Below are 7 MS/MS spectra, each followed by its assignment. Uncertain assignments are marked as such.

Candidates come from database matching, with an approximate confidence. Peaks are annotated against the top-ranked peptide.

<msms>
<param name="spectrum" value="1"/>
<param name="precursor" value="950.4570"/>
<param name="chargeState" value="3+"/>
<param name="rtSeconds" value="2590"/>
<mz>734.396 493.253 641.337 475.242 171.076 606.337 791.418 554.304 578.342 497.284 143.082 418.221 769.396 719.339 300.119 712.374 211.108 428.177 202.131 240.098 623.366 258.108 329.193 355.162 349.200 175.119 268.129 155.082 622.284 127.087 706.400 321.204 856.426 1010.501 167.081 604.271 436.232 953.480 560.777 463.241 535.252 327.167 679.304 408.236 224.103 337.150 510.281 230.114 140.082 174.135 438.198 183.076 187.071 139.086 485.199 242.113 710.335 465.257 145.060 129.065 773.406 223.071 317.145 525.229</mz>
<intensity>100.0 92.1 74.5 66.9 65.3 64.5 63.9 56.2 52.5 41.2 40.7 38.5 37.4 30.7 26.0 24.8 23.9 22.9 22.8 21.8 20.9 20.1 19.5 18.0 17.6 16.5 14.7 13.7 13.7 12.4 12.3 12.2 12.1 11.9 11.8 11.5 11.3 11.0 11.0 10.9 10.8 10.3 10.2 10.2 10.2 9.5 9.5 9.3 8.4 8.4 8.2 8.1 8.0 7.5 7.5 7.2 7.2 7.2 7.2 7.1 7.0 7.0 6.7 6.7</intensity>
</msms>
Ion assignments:
* 175.119 = y(1) +R
* 329.193 = y(3) +GP
* 497.284 = y(5) +PA
* 554.304 = y(6) +G
* 641.337 = y(7) +S
* 712.374 = y(8) +A
* 769.396 = y(9) +G
* 856.426 = y(10) +S
* 953.480 = y(11) +P
* 1010.501 = y(12) +G
* 719.339 = y(16)^2
* 202.131 = b(1) +(+144.10)-G
* 349.200 = b(2) +F
* 436.232 = b(3) +S
* 493.253 = b(4) +G
* 606.337 = b(5) +L
* 734.396 = b(6) +Q
* 791.418 = b(7) +G
* 560.777 = y(13)-18^2
* 710.335 = y(16)-18^2
* 418.221 = b(3)-18
* 475.242 = b(4)-18
* 773.406 = b(7)-18
* 174.135 = a(1)
* 321.204 = a(2)
* 408.236 = a(3)
* 465.257 = a(4)
* 578.342 = a(5)
* 706.400 = a(6)
* 127.087 = internal GP-28
* 129.065 = internal GA
* 143.082 = internal P(+15.99)G-28
* 145.060 = internal SG
* 155.082 = internal GP
* 171.076 = internal P(+15.99)G
* 187.071 = internal GE
* 211.108 = internal PP(+15.99)
* 224.103 = internal GPS-18
* 230.114 = internal EQ-28
* 240.098 = internal EQ-18
* 242.113 = internal GPS
* 258.108 = internal EQ
* 268.129 = internal GPP(+15.99)
* 300.119 = internal P(+15.99)GE
* 355.162 = internal PP(+15.99)GS
* 428.177 = internal P(+15.99)GEQ
* 438.198 = internal P(+15.99)GPP(+15.99)G
* 485.199 = internal P(+15.99)GEQG
* 525.229 = internal P(+15.99)GPP(+15.99)GS
* 535.252 = internal PP(+15.99)GPP(+15.99)G
ID: (+144.10)-GFSGLQGPP(+15.99)GPP(+15.99)GSP(+15.99)GEQGPSGASGPAGPR
ID confidence: 60%
Could also be: other (40%)

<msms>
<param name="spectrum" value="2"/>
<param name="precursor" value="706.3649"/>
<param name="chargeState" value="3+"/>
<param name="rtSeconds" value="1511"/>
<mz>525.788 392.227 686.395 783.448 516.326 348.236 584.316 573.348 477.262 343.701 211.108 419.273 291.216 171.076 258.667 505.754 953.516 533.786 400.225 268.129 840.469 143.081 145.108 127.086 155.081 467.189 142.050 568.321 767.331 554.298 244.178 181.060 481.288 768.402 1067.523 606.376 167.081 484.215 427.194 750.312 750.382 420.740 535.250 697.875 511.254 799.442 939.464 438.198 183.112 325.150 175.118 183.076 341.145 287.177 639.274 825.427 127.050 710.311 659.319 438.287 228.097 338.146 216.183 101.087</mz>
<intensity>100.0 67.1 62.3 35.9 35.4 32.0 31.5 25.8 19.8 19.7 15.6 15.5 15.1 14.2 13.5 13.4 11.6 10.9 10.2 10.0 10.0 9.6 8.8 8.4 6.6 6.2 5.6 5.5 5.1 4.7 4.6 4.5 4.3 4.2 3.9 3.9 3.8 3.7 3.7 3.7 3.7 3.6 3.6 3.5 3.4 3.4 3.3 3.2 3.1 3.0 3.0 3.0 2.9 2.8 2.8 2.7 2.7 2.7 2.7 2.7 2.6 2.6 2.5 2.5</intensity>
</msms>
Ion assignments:
* 291.216 = y(1) +K(+144.10)
* 348.236 = y(2) +G
* 419.273 = y(3) +A
* 516.326 = y(4) +P
* 258.667 = y(4)^2
* 573.348 = y(5) +G
* 287.177 = y(5)^2
* 686.395 = y(6) +P(+15.99)
* 343.701 = y(6)^2
* 783.448 = y(7) +P
* 392.227 = y(7)^2
* 840.469 = y(8) +G
* 420.740 = y(8)^2
* 953.516 = y(9) +P(+15.99)
* 477.262 = y(9)^2
* 525.788 = y(10)^2 +P
* 554.298 = y(11)^2 +G
* 244.178 = b(1) +(+144.10)-V
* 584.316 = b(5)
* 768.402 = b(7) +PS
* 825.427 = b(8) +G
* 939.464 = b(9) +N
* 1067.523 = b(11) +AG
* 216.183 = a(1)
* 127.086 = internal GP-28
* 143.081 = internal GP(+15.99)-28
* 155.081 = internal GP
* 171.076 = internal GP(+15.99)
* 183.112 = internal PP(+15.99)-28
* 211.108 = internal PP(+15.99)
* 268.129 = internal P(+15.99)GP
* 325.150 = internal GPP(+15.99)G
* 341.145 = internal GP(+15.99)P(+15.99)G
* 427.194 = internal PSGNA
* 438.198 = internal P(+15.99)GPP(+15.99)G
* 484.215 = internal PSGNAG
* 535.250 = internal PP(+15.99)GPP(+15.99)G
* 145.108 = cleaved tag
ID: (+144.10)-VGP(+15.99)P(+15.99)GPSGNAGPP(+15.99)GPP(+15.99)GPAGK(+144.10)
ID confidence: 45%
Could also be: (+144.10)-VGPP(+15.99)GP(+15.99)SGNAGPP(+15.99)GPP(+15.99)GPAGK(+144.10) (25%); other (30%)

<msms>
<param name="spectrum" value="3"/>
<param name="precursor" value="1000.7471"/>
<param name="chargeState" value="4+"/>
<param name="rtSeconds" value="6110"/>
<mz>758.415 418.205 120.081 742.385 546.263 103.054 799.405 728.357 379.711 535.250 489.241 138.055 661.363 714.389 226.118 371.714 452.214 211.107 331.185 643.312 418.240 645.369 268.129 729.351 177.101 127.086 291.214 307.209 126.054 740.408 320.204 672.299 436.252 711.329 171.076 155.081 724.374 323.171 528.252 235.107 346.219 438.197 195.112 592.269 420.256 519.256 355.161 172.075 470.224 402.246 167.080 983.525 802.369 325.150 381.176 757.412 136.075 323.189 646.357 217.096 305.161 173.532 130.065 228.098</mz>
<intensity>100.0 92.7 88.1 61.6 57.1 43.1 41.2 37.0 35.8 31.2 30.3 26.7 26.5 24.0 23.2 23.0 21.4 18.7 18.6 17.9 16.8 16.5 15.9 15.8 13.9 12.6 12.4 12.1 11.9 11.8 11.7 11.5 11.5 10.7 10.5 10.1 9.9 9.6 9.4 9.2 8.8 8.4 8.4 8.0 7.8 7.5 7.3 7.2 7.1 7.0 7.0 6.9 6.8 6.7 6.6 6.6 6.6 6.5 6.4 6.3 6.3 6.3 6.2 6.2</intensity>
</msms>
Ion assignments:
* 291.214 = y(1) +K(+144.10)
* 420.256 = y(2) +E
* 661.363 = y(4) +P(+15.99)Q
* 331.185 = y(4)^2
* 758.415 = y(5) +P
* 379.711 = y(5)^2
* 983.525 = y(7) +PQ
* 418.205 = b(3) +(+144.10)-TGD
* 489.241 = b(4) +A
* 546.263 = b(5) +G
* 643.312 = b(6) +P
* 742.385 = b(7) +V
* 799.405 = b(8) +G
* 402.246 = y(2)-18
* 740.408 = y(5)-18
* 528.252 = b(5)-18
* 724.374 = b(7)-18
* 714.389 = a(7)
* 127.086 = internal GP-28
* 155.081 = internal GP
* 171.076 = internal P(+15.99)G
* 195.112 = internal PP
* 211.107 = internal PP(+15.99)
* 217.096 = internal FS-18
* 226.118 = internal PQ
* 235.107 = internal FS
* 268.129 = internal GPP(+15.99)
* 323.171 = internal PQP
* 325.150 = internal GPP(+15.99)G
* 381.176 = internal P(+15.99)GPP(+15.99)
* 436.252 = internal LPQP
* 438.197 = internal P(+15.99)GPP(+15.99)G
* 452.214 = internal P(+15.99)GPPS
* 519.256 = internal PP(+15.99)GPPG
* 535.250 = internal PP(+15.99)GPP(+15.99)G
* 120.081 = Imm-F
ID: (+144.10)-TGDAGPVGPP(+15.99)GPP(+15.99)GPPGPP(+15.99)GPPSAGFDFSFLPQPP(+15.99)QEK(+144.10)
ID confidence: 15%
Could also be: (+144.10)-TGDAGPVGPP(+15.99)GPPGPP(+15.99)GPP(+15.99)GPPSAGFDFSFLPQPP(+15.99)QEK(+144.10) (15%); other (70%)

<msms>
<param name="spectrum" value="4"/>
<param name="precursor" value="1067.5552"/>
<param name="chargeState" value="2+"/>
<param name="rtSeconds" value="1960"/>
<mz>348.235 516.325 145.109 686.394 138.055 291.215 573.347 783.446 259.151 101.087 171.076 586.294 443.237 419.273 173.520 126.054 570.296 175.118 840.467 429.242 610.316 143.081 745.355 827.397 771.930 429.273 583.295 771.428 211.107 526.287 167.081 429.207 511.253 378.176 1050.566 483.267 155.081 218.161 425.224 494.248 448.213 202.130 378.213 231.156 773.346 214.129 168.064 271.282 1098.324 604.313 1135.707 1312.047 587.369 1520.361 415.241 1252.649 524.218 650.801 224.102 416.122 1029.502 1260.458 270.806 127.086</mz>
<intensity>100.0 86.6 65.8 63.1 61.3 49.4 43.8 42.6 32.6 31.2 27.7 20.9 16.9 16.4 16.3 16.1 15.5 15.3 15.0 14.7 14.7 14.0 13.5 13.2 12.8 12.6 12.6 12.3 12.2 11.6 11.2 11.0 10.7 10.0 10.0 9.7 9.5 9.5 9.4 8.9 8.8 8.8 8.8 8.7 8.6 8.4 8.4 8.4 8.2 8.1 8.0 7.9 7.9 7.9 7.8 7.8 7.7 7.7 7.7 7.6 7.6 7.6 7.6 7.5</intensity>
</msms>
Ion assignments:
* 291.215 = y(1) +K(+144.10)
* 348.235 = y(2) +G
* 419.273 = y(3) +A
* 516.325 = y(4) +P
* 573.347 = y(5) +G
* 686.394 = y(6) +P(+15.99)
* 783.446 = y(7) +P
* 840.467 = y(8) +G
* 1050.566 = y(10) +PP(+15.99)
* 586.294 = b(5)
* 827.397 = b(8) +PSG
* 218.161 = a(1)
* 127.086 = internal GP-28
* 143.081 = internal GP(+15.99)-28
* 155.081 = internal GP
* 171.076 = internal GP(+15.99)
* 211.107 = internal PP(+15.99)
* 145.109 = cleaved tag
ID: (+144.10)-TGP(+15.99)P(+15.99)GPSGISGPP(+15.99)GPP(+15.99)GPAGK(+144.10)
ID confidence: 45%
Could also be: (+144.10)-TGPP(+15.99)GP(+15.99)SGISGPP(+15.99)GPP(+15.99)GPAGK(+144.10) (25%); other (30%)

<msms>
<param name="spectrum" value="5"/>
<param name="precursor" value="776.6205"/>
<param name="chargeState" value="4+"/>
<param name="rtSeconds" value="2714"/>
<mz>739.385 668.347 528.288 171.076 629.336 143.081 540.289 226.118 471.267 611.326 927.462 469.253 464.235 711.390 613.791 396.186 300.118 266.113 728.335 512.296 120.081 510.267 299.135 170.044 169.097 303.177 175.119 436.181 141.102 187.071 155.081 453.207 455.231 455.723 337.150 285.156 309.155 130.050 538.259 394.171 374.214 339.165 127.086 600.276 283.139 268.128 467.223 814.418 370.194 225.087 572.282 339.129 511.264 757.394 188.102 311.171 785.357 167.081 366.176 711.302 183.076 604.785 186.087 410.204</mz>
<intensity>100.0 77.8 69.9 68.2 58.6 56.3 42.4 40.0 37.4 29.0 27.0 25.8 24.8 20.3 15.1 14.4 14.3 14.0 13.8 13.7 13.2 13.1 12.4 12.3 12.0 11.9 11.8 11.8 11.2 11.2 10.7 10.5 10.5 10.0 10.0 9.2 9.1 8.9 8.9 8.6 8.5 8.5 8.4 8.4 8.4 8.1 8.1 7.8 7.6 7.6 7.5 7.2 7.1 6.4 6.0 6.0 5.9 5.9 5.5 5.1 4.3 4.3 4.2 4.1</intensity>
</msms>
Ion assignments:
* 175.119 = y(1) +R
* 303.177 = y(3) +GA
* 374.214 = y(4) +A
* 471.267 = y(5) +P
* 528.288 = y(6) +G
* 629.336 = y(7) +T
* 757.394 = y(8) +Q
* 814.418 = y(9) +G
* 927.462 = y(10) +P(+15.99)
* 464.235 = y(10)^2
* 613.791 = y(13)^2 +P(+15.99)GE
* 469.253 = b(4)
* 540.289 = b(5) +A
* 611.326 = b(6) +A
* 668.347 = b(7) +G
* 739.385 = b(8) +A
* 511.264 = y(6)-17
* 370.194 = y(8)-18^2
* 455.231 = y(10)-18^2
* 455.723 = y(10)-17^2
* 604.785 = y(13)-18^2
* 512.296 = a(5)
* 711.390 = a(8)
* 127.086 = internal GP-28
* 141.102 = internal PA-28
* 143.081 = internal AA
* 155.081 = internal GP
* 169.097 = internal PA
* 171.076 = internal P(+15.99)G
* 186.087 = internal QG
* 187.071 = internal GE
* 226.118 = internal PQ
* 268.128 = internal PP(+15.99)G
* 283.139 = internal GPQ
* 299.135 = internal P(+15.99)GQ
* 300.118 = internal GEP(+15.99)
* 339.165 = internal PP(+15.99)GA
* 396.186 = internal P(+15.99)GPQ
* 410.204 = internal PP(+15.99)GAA
* 453.207 = internal P(+15.99)GPQG
* 467.223 = internal PP(+15.99)GAAG
* 600.276 = internal P(+15.99)GPQGF
* 120.081 = Imm-F
ID: (+144.10)-GPP(+15.99)GAAGAP(+15.99)GPQGFQGPAGEP(+15.99)GEP(+15.99)GQTGPAGAR
ID confidence: 35%
Could also be: other (65%)

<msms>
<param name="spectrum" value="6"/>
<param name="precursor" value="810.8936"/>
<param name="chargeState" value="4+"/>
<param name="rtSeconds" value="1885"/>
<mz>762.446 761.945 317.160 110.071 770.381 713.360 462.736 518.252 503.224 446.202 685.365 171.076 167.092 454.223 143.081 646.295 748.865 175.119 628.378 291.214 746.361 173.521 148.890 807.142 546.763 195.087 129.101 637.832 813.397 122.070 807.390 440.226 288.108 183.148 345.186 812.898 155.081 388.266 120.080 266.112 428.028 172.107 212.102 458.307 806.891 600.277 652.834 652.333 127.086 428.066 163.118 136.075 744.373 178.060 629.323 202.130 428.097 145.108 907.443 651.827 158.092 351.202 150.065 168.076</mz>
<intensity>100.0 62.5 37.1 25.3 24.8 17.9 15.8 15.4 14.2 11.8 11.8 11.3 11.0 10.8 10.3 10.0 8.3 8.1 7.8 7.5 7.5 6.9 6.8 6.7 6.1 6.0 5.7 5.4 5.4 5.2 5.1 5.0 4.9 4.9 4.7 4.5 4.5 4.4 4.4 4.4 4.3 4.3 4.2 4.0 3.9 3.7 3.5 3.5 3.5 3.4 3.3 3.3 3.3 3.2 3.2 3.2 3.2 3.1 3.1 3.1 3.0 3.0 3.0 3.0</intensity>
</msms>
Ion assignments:
* 175.119 = y(1) +R
* 345.186 = y(3) +P(+15.99)G
* 646.295 = y(6) +P(+15.99)GM
* 748.865 = y(15)^2
* 812.898 = y(17)^2 +GA
* 202.130 = b(1) +(+144.10)-G
* 317.160 = b(2) +D
* 446.202 = b(3) +E
* 503.224 = b(4) +G
* 600.277 = b(5) +P
* 713.360 = b(6) +I
* 770.381 = b(7) +G
* 907.443 = b(8) +H
* 454.223 = b(8)^2
* 518.252 = b(9)^2 +Q
* 546.763 = b(10)^2 +G
* 651.827 = b(12)^2 +PI
* 744.373 = b(14)^2 +GQ
* 158.092 = y(1)-17
* 685.365 = a(6)
* 110.071 = Imm-H
* 145.108 = cleaved tag
* 652.333 = b(12)^2 isotope
* 652.834 = b(12)^2 2nd isotope
* 813.397 = y(17)^2 isotope
ID: (+144.10)-GDEGPIGHQGPIGQEGAP(+15.99)GRPGSP(+15.99)GLP(+15.99)GMP(+15.99)GR
ID confidence: 20%
Could also be: (+144.10)-GDEGPIGHQGPIGQEGAPGRP(+15.99)GSP(+15.99)GLP(+15.99)GMP(+15.99)GR (20%); (+144.10)-GDEGPIGHQGPIGQEGAP(+15.99)GRP(+15.99)GSPGLP(+15.99)GMP(+15.99)GR (15%); other (45%)

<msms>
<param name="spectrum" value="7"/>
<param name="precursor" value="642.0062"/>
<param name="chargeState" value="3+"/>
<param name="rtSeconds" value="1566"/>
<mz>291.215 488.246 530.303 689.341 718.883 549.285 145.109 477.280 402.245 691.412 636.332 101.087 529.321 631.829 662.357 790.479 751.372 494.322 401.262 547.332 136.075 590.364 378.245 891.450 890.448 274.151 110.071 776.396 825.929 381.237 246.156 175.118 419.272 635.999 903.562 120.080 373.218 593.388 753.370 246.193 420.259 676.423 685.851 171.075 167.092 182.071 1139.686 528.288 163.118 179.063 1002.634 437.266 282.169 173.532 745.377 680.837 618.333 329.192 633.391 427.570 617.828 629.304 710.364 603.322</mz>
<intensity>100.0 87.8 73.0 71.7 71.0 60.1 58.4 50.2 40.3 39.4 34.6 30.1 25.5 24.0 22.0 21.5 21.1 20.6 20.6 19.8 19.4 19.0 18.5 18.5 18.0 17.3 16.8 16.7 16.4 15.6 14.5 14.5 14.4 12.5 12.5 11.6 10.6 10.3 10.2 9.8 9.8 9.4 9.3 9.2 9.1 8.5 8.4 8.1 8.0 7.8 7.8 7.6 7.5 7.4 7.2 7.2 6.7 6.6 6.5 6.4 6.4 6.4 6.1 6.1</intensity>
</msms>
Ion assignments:
* 291.215 = y(1) +K(+144.10)
* 419.272 = y(2) +Q
* 547.332 = y(3) +Q
* 662.357 = y(4) +D
* 718.883 = y(9)^2
* 776.396 = y(10)^2 +D
* 825.929 = y(11)^2 +V
* 274.151 = b(1) +(+144.10)-E
* 373.218 = b(2) +V
* 488.246 = b(3) +D
* 437.266 = b(5)^2 +LK(+144.10)
* 631.829 = b(8)^2 +D(-18.01)YE
* 689.341 = b(9)^2 +D
* 753.370 = b(10)^2 +Q
* 401.262 = y(2)-18
* 402.245 = y(2)-17
* 529.321 = y(3)-18
* 530.303 = y(3)-17
* 710.364 = y(9)-17^2
* 246.156 = a(1)
* 635.999 = prec-18^3
* 636.332 = prec-17^3
* 136.075 = Imm-Y
* 145.109 = cleaved tag
ID: (+144.10)-EVDLK(+144.10)D(-18.01)YEDQQK(+144.10)
ID confidence: 50%
Could also be: (+144.10)-EVDLK(+144.10)DYE(-18.01)DQQK(+144.10) (35%)

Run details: Organism(s): Homo sapiens. Conditions of this sample: material: brain vessel tissue; groups in itraq mix: control and three intracranial aneurysm subgroups (pooled). Digest: trypsin. Instrument and fragmentation method: LTQ Orbitrap, HCD.